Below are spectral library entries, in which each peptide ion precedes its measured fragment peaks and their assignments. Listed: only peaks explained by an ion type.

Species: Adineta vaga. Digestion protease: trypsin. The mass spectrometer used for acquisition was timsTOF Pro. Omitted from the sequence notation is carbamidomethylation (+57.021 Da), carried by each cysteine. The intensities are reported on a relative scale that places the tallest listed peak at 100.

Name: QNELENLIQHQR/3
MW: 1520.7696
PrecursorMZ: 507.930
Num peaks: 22
244.093 20 internal NE
303.178 13 y_2
354.138 25 b_3-H2O
355.121 21 b_3-NH3
423.210 14 y_3-NH3
440.237 45 y_3
468.208 9 b_4-NH3
501.934 18 precursor-H2O³⁺
510.272 12 y_8-H2O²⁺
519.282 23 y_8²⁺
551.267 28 y_4-NH3
568.296 100 y_4
596.265 9 b_5-H2O
631.340 12 y_10-H2O²⁺
640.352 8 y_10²⁺
681.380 78 y_5
710.314 25 b_6-H2O
711.307 32 b_6-NH3
728.320 8 b_6
794.461 14 y_6
824.391 21 b_7-NH3
1037.553 15 y_8
Probability: 99%

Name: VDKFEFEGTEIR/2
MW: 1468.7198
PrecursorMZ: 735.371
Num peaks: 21
244.129 16 internal DK
288.206 11 y_2
325.191 6 b_3-H2O
462.273 17 a_4
472.256 15 b_4-H2O
490.266 27 b_4
575.316 41 y_5
601.300 10 b_5-H2O
619.313 27 b_5
628.319 61 y_10²⁺
685.836 30 y_11²⁺
686.341 34 y_6-H2O
704.358 67 y_6
726.362 39 precursor-H2O²⁺
738.383 8 a_6
766.372 10 b_6
833.421 5 y_7-H2O
851.428 99 y_7
980.468 100 y_8
1127.536 81 y_9
1182.531 6 b_10
Probability: 99%

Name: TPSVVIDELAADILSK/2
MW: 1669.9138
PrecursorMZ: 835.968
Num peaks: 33
227.176 6 internal IL
234.146 7 y_2
268.131 11 b_3-H2O
286.142 7 b_3
347.226 11 y_3
357.215 27 a_4
367.199 51 b_4-H2O
383.229 20 internal PSVV
385.209 52 b_4
456.285 25 a_5
460.317 28 y_4
466.269 28 b_5-H2O
484.276 100 b_5
496.311 12 internal PSVVI
569.367 21 a_6
575.341 17 y_5
579.353 12 b_6-H2O
597.363 51 b_6
646.377 44 y_6
712.388 24 b_7
717.414 82 y_7
785.442 16 y_15²⁺
827.445 54 precursor-NH3²⁺
830.501 30 y_8
841.426 26 b_8
954.518 28 b_9
959.535 47 y_9
1025.552 12 b_10
1056.545 12 y_10-H2O
1074.572 78 y_10
1187.649 74 y_11
1211.617 11 b_12
1286.720 37 y_12
Probability: 99%

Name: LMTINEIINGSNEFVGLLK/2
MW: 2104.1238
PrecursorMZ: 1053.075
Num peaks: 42
245.132 14 b_2
260.200 10 y_2
328.170 34 b_3-H2O
329.179 26 internal TIN
346.180 41 b_3
357.179 17 internal INE
430.303 81 y_4
431.271 9 a_4
441.256 55 b_4-H2O
459.268 24 b_4
460.223 13 internal MTIN
470.260 17 internal INEI
529.375 37 y_5
555.304 18 b_5-H2O
556.284 37 b_5-NH3
573.310 39 b_5
674.358 14 a_6
676.436 29 y_6
684.339 33 b_6-H2O
685.330 61 b_6-NH3
702.347 95 b_6
787.440 38 a_7
797.422 46 b_7-H2O
798.415 61 b_7-NH3
805.483 10 y_7
815.434 91 b_7
880.478 14 y_16²⁺
910.508 32 b_8-H2O
911.491 23 b_8-NH3
919.525 38 y_8
928.515 35 b_8
931.007 17 y_17²⁺
1006.559 38 y_9
1042.556 29 b_9
1044.068 9 precursor-H2O²⁺
1044.558 48 precursor-NH3²⁺
1063.576 83 y_10
1099.568 10 b_10
1159.607 9 y_11-H2O
1177.622 100 y_11
1290.703 77 y_12
1403.788 23 y_13
Probability: 99%

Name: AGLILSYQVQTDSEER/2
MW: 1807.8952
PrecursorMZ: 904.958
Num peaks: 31
242.150 46 b_3
304.163 9 y_2
355.234 68 b_4
440.324 40 a_5
468.321 44 b_5
492.245 9 internal LSYQ
520.239 43 y_4
537.336 11 b_6-H2O
555.358 14 b_6
635.264 36 y_5
671.296 10 y_11²⁺
690.417 14 a_7
700.401 27 b_7-H2O
718.414 27 b_7
736.311 60 y_6
784.386 14 y_13²⁺
784.888 22 y_13²⁺ isotope
846.354 10 y_7-H2O
846.478 36 b_8
864.372 100 y_7
895.956 23 precursor-H2O²⁺
896.449 31 precursor-NH3²⁺
945.541 30 b_9
946.417 10 y_8-NH3
963.438 95 y_8
1073.598 17 b_10
1091.502 85 y_9
1254.559 44 y_10
1324.581 9 y_11-NH3
1341.590 62 y_11
1454.672 28 y_12
Probability: 99%